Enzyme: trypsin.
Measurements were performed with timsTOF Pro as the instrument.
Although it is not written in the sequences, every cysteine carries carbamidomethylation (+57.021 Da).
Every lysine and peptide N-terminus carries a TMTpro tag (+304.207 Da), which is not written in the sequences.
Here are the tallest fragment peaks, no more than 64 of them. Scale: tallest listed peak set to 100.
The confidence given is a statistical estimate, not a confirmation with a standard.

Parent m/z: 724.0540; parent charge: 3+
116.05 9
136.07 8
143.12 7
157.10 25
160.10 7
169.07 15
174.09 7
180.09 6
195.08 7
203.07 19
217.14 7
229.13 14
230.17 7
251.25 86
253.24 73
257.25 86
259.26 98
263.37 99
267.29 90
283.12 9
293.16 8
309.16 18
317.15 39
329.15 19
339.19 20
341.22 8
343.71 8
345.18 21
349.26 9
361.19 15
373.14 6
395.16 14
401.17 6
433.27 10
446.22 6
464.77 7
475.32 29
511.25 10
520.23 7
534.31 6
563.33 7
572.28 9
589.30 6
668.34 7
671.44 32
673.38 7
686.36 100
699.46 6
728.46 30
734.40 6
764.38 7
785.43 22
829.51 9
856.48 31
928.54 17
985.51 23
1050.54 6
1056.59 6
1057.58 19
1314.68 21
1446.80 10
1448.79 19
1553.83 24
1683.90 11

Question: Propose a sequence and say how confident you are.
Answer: LGPVGEAEQEAVPTQGQR
Reliability: very strong, 99%

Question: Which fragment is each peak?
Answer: b2 475.32 | y5-NH3 572.28 | y5 589.30 | y6-H2O 668.34 | b4 671.44 | y6 686.36 | b5 728.46 | y7 785.43 | b7 928.54 | y9 985.51 | b8 1057.58 | b10 1314.68